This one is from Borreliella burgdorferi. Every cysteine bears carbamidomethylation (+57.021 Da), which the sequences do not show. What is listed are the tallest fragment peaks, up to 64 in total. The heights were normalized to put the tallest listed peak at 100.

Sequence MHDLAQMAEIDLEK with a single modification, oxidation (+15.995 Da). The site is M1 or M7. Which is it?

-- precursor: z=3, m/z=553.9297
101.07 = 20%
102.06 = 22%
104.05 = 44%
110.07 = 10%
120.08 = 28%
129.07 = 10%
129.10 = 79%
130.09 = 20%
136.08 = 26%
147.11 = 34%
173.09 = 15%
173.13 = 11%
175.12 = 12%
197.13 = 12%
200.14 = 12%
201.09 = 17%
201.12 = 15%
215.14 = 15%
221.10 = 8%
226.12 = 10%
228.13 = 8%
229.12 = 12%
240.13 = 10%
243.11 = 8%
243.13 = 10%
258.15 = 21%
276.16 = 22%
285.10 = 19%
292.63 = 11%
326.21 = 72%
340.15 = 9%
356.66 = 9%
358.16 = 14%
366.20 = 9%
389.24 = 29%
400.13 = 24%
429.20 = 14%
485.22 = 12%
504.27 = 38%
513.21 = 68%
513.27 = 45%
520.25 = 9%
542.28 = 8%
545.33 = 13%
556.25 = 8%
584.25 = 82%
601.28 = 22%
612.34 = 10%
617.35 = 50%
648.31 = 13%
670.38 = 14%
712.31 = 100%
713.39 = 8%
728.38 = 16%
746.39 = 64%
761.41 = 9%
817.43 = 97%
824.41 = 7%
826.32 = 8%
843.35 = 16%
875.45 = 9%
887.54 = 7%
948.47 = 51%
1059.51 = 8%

Localization to M1 is in line with b5 at 584.25, b6 at 712.31 and y8 at 948.47; localization to M7 is not. The modification is on M1: M[Oxidation]HDLAQMAEIDLEK.

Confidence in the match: very strong
Fragment matches:
m/z 712.31: b6
m/z 817.43: y7
m/z 584.25: b5
m/z 129.10: y1-H2O
m/z 513.21: b4
m/z 746.39: y6
m/z 948.47: y8
m/z 617.35: y5
m/z 104.05: Imm-M
m/z 504.27: y4
m/z 147.11: y1
m/z 389.24: y3
m/z 400.13: b3
m/z 102.06: Imm-E
m/z 276.16: y2
m/z 258.15: y2-H2O
m/z 130.09: y1-NH3
m/z 101.07: Imm-Q
m/z 285.10: b2
m/z 201.09: internal AE
m/z 843.35: b7
m/z 728.38: y6-H2O
m/z 173.09: internal AE-CO
m/z 201.12: internal DL-CO
m/z 215.14: internal EI-CO
m/z 358.16: internal EID
m/z 429.20: internal AEID
m/z 648.31: b6-CH4SO
m/z 229.12: internal DL
m/z 485.22: a4
m/z 292.63: b5^2
m/z 110.07: Imm-H
m/z 243.13: internal EI
m/z 520.25: b5-CH4SO
m/z 356.66: b6^2
m/z 340.15: internal EID-H2O
m/z 556.25: a5
m/z 826.32: b7-NH3
m/z 221.10: b2-CH4SO
m/z 1059.51: y9-NH3